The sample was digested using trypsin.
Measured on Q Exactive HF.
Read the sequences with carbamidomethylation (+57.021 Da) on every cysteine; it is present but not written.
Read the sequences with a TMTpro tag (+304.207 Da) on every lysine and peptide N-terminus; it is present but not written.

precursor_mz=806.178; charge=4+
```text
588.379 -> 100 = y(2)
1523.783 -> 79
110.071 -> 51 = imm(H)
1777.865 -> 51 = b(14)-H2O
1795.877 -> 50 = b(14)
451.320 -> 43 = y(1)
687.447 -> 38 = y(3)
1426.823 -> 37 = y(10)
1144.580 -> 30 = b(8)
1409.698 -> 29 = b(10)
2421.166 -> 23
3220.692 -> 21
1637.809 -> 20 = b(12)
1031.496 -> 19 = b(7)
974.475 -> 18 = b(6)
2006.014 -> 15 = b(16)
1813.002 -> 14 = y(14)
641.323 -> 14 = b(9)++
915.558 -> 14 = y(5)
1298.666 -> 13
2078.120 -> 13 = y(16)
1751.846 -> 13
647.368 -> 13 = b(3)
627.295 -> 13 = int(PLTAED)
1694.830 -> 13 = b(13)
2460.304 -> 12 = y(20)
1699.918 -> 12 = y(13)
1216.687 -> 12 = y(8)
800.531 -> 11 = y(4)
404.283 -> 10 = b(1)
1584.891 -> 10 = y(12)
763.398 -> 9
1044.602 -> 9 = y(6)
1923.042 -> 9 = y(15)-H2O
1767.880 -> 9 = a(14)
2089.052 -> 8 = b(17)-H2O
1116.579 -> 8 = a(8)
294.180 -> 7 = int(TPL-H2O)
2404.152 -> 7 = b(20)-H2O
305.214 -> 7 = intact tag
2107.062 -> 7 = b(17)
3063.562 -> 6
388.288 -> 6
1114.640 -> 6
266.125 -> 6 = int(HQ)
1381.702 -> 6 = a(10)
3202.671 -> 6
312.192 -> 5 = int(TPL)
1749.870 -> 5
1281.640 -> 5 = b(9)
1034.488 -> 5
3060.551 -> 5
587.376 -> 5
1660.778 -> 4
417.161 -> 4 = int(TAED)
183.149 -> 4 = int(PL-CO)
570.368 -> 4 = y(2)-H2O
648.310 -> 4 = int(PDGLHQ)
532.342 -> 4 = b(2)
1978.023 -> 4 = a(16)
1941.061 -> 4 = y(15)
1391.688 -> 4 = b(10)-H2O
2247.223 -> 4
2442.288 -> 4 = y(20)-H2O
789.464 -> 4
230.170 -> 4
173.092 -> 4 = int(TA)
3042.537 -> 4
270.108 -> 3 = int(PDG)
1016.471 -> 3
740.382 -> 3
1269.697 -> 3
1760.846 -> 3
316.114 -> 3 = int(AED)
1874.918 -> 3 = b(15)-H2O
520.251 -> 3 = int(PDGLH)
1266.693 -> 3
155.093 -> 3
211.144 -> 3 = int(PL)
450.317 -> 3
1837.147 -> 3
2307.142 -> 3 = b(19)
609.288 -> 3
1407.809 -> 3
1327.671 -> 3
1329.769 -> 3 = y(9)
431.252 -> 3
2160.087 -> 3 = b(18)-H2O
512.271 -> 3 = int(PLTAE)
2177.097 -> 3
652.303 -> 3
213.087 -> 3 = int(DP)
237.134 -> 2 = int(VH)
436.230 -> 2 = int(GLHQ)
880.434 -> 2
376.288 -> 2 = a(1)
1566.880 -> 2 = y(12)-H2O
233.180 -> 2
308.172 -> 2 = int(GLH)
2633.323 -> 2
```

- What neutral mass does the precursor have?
  With 1.00728 as the proton mass, (m/z − 1.00728) × 4 = 3220.683 Da.

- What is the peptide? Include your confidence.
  {"VQDDPDGLHQLDGTPLTAEDIVHK": "almost certain, 99%"}

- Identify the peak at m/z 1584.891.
  m/z 1584.891 is labelled y(12), which refers to the last 12 residues (GTPLTAEDIVHK), charge 1+.

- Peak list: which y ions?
  y1, y2, y3, y4, y5, y6, y8, y9, y10, y12, y13, y14, y15, y16 and y20.